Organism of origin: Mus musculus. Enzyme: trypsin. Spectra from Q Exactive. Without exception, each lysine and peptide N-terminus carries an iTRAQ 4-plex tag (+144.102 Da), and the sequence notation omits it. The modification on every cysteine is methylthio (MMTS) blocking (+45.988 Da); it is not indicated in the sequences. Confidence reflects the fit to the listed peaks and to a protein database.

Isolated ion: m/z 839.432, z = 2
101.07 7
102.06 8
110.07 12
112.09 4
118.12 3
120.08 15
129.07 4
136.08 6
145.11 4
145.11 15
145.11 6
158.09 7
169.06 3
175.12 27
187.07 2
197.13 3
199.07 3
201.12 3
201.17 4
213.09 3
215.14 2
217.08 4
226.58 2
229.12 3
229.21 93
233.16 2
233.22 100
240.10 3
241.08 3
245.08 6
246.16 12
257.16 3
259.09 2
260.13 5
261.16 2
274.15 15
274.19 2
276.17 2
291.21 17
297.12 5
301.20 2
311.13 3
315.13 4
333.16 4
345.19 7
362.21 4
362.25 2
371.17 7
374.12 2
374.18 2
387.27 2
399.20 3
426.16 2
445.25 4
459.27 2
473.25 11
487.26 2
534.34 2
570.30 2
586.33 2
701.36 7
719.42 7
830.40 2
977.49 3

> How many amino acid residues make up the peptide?
A total of 13 residues.

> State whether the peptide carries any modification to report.
None.

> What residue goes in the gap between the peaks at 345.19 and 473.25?
The gap is 128.06, which matches glutamine (Q), residue mass 128.06.

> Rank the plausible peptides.
EAQLDEEGQFLVR
Estimated confidence: very high

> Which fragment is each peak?
101.07 imm. Q
102.06 imm. E
112.09 imm. R-17
120.08 imm. F
145.11 intact tag
158.09 y1-17
175.12 y1
246.16 a1
257.16 y2-17
274.15 b1
274.19 y2
297.12 internal EGQ-18
315.13 internal EGQ
333.16 internal GQF
345.19 b2
374.12 internal DEE
387.27 y3
445.25 a3
473.25 b3
534.34 y4
586.33 b4
701.36 b5
719.42 y6
830.40 b6
977.49 y8